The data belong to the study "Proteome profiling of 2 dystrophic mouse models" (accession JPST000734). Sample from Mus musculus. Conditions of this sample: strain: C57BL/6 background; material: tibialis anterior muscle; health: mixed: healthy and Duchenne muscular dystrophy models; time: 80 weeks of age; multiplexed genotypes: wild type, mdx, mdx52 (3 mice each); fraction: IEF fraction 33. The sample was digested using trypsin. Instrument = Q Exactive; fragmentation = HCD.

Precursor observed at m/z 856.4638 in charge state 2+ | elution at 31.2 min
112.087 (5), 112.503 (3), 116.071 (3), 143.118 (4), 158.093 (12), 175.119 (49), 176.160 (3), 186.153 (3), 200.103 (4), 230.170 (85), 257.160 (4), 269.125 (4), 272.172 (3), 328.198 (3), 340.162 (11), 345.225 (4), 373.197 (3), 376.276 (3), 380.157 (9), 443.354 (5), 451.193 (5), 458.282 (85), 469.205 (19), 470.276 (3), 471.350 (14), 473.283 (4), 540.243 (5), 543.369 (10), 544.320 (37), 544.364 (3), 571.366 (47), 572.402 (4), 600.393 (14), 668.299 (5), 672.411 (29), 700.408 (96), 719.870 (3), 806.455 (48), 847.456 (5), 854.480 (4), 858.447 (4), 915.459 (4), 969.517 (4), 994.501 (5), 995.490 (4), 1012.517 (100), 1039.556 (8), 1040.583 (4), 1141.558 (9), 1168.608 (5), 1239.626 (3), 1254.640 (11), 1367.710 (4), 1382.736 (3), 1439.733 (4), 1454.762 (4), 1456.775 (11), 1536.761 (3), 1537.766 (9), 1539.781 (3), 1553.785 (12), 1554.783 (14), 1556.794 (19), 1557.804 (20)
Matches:
  (+229.16)-K(+100.02)LEPGGGAEAQAVR (probable, 90%)
Modified residues: a TMT 6/10/11-plex tag on the N-terminus and succinylation on K1 | Precursor mass error: +1.6 ppm | Explained intensity: 73% | Bond coverage: 11 of 13 | Protein match: Filamin-C (Flnc, Q8VHX6) | Organism: Mus musculus | Residues the ladder does not order: G6-A8
Assigned peaks:
- 112.087: imm R-NH3
- 158.093: y1-NH3
- 175.119: y1
- 200.103: AQ internal
- 230.170: tag ion
- 257.160: y2-NH3
- 269.125: PGGG internal
- 328.198: y3-NH3
- 340.162: PGGGA internal
- 345.225: y3
- 458.282: b1
- 469.205: PGGGAE internal
- 473.283: y4
- 543.369: a2
- 544.320: y5
- 571.366: b2
- 672.411: a3
- 700.408: b3
- 719.870: b12++
- 847.456: precursor-H2O++
- 854.480: b5
- 858.447: y9
- 915.459: y10
- 994.501: y11-H2O
- 995.490: y11-NH3
- 1012.517: y11
- 1039.556: b8
- 1141.558: y12
- 1168.608: b9
- 1239.626: b10
- 1254.640: y13
- 1367.710: b11